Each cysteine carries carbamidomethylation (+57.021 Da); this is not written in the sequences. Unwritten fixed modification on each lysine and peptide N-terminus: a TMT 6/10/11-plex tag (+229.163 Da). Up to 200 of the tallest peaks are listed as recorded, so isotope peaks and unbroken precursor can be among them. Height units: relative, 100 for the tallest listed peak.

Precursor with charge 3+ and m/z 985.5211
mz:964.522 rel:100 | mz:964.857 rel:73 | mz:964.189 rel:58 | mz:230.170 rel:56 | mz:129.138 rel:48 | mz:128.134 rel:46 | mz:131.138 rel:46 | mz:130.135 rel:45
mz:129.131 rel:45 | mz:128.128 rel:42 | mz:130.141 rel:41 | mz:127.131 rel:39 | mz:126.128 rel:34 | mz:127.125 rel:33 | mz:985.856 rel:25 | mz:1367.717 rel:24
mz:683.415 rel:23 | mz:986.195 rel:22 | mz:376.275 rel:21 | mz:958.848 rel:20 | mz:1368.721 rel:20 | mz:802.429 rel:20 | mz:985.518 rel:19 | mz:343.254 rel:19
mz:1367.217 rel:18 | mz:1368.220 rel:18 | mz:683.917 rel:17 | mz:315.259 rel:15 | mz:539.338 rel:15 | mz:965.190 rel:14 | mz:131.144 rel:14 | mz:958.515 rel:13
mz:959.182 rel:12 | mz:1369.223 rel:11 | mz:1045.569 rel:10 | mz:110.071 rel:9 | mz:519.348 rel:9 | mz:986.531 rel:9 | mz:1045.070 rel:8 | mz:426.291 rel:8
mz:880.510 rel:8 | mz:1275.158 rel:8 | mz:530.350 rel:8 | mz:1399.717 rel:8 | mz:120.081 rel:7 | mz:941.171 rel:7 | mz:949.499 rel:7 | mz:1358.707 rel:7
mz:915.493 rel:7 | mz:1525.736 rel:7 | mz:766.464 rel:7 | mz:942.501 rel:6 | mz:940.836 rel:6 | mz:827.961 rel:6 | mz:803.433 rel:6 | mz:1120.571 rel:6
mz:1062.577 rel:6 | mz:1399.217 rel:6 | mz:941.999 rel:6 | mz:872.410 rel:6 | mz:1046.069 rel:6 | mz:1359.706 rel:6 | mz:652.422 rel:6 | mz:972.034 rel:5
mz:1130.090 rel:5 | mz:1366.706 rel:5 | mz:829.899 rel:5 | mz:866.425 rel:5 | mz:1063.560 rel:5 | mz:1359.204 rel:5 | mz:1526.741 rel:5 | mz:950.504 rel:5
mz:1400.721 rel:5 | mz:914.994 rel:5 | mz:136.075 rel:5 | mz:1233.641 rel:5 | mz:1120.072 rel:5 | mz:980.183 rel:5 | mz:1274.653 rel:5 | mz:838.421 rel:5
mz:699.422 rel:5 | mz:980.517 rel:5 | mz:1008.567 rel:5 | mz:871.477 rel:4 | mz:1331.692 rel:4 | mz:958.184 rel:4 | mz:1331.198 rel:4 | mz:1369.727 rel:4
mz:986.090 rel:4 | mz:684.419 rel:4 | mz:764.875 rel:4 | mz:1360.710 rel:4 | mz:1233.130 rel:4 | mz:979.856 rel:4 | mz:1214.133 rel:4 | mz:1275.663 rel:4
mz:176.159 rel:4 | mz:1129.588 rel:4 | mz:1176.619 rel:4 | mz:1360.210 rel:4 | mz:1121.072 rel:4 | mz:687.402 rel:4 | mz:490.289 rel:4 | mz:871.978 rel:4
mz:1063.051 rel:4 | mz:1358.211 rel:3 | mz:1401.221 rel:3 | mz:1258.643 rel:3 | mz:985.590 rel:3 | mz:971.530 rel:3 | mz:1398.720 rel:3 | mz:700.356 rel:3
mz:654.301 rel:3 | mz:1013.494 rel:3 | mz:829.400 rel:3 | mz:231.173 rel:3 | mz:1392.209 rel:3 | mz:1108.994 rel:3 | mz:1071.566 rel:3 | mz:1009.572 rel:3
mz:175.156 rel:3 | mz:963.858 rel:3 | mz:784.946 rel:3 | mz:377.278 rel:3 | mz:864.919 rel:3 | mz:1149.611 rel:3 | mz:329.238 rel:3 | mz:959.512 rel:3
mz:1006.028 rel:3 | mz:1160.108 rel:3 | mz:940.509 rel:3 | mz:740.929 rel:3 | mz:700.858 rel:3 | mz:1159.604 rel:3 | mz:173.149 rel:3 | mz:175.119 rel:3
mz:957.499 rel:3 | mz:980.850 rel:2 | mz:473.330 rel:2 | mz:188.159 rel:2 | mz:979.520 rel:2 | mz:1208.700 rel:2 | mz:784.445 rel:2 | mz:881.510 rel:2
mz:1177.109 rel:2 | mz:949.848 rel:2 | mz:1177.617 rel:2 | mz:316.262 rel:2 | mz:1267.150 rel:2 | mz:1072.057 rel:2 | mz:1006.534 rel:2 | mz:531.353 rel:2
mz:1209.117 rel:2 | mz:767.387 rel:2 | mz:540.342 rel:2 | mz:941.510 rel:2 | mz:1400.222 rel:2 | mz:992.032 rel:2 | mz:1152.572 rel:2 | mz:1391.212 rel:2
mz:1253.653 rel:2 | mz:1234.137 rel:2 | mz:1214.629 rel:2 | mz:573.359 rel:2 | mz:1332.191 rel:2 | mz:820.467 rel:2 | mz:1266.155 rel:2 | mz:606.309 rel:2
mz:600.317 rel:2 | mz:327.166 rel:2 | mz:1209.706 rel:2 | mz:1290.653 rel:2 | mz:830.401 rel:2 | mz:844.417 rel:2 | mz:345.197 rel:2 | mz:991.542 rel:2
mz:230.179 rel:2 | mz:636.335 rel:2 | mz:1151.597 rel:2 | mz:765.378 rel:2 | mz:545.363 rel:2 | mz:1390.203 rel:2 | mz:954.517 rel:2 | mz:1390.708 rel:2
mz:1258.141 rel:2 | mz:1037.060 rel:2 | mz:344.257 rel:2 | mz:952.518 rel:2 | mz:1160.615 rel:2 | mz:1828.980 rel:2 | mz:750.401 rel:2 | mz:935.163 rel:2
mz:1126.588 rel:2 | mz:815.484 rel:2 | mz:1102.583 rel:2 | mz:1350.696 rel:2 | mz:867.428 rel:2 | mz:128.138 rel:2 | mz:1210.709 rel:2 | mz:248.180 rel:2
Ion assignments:
y1: 376.275
y2: 539.338
y3: 652.422
y4: 766.464
y5: 880.510
y6: 1008.567
y7^2+: 683.415
y8^2+: 740.929
y9^2+: 784.445
y10^2+: 827.961
y11^2+: 871.477
y12: 1828.980
y12^2+: 914.994
y13^2+: 971.530
y14^2+: 1045.070
y15^2+: 1102.583
y16^2+: 1159.604
y17^2+: 1233.130
b1: 343.254
b2: 490.289
b5: 866.425
b6: 1013.494
b7: 1126.588
y6-NH3: 991.542
b2-CH4SO: 426.291
b3-CH4SO: 573.359
b4-CH4SO: 687.402
b5-CH4SO: 802.429
b6-CH4SO: 949.499
b7-CH4SO: 1062.577
b8-CH4SO: 1149.611
b12-CH4SO: 1525.736
a1: 315.259
precursor-CH4SO^3+: 964.189
precursor-H2O^3+: 979.520
precursor^3+: 985.518
Imm-F: 120.081
Imm-Y: 136.075
intact tag: 230.170
tag reporter: 126.128
tag reporter: 127.125
tag reporter: 127.131
tag reporter: 128.128
tag reporter: 128.134
tag reporter: 128.138
tag reporter: 129.131
tag reporter: 129.138
tag reporter: 130.135
tag reporter: 130.141
tag reporter: 131.138
tag reporter: 131.144
intact tag M+1: 231.173
a1 M+1: 316.262
b1 M+1: 344.257
y1 M+1: 377.278
y2 M+1: 540.342
y7^2+ M+1: 683.917
y7^2+ M+2: 684.419
y9^2+ M+1: 784.946
b5-CH4SO M+1: 803.433
b5 M+1: 867.428
y11^2+ M+1: 871.978
y5 M+1: 881.510
y12^2+ M+1: 915.493
b6-CH4SO M+1: 950.504
precursor-CH4SO^3+ M+1: 964.522
precursor-CH4SO^3+ M+2: 964.857
precursor-CH4SO^3+ M+3: 965.190
y13^2+ M+1: 972.034
precursor-H2O^3+ M+1: 979.856
precursor-H2O^3+ M+2: 980.183
precursor-H2O^3+ M+3: 980.517
precursor^3+ M+1: 985.856
precursor^3+ M+2: 986.195
precursor^3+ M+3: 986.531
y6 M+1: 1009.572
y14^2+ M+1: 1045.569
y14^2+ M+2: 1046.069
y16^2+ M+1: 1160.108
y16^2+ M+2: 1160.615
y17^2+ M+1: 1233.641
y17^2+ M+2: 1234.137
b12-CH4SO M+1: 1526.741
Shortlist:
* LM[Oxidation]FNDFLSSSSDKQNNLYK [0.99]
Mods: oxidation on M2 | Error: -1.7 ppm | Share of listed intensity explained: 70% | Backbone bonds with an ion: 18 of 18 | From protein: Hydroxymethylglutaryl-CoA synthase, mitochondrial (Hmgcs2, P54869) | Protein's organism: Mus musculus | Measured neutral mass: 2953.541 Da | Residues the ladder does not order: none

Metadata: The specimen is from Mus musculus. Recorded for this sample: strain: C57BL/6N; sex: male and female mixed in TMT set. Enzyme: trypsin. Mass spectrometer Orbitrap Exploris 240, fragmentation HCD.